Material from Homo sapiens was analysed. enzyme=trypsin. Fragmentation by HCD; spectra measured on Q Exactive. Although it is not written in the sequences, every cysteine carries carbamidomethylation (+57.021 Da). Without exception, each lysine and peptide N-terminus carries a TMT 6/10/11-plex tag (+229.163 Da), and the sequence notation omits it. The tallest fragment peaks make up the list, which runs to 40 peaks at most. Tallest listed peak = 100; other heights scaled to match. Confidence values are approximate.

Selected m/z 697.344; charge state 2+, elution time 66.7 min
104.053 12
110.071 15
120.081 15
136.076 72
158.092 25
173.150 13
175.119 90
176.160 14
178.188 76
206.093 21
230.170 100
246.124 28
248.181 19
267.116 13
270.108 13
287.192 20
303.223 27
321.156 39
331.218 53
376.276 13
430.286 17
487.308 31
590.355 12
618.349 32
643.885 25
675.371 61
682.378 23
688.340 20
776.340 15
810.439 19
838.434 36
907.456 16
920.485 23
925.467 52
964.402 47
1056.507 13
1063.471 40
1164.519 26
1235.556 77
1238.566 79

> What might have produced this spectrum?
1. TVGMGYSMYR [very high, 99%]

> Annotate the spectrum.
175.119	y1
776.340	y6
964.402	y8
1063.471	y9
331.218	b1
430.286	b2
487.308	b3
618.349	b4
675.371	b5
838.434	b6
925.467	b7
1056.507	b8
158.092	y1-NH3
321.156	y2-NH3
907.456	b7-H2O
303.223	a1
590.355	a4
810.439	a6
688.340	p-H2O 2+
104.053	imm M
136.076	imm Y
230.170	intact tag

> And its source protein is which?
HIG1 domain family member 1A, mitochondrial (HIGD1A, Q9Y241), residues 76 to 85.

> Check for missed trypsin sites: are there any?
No missed sites.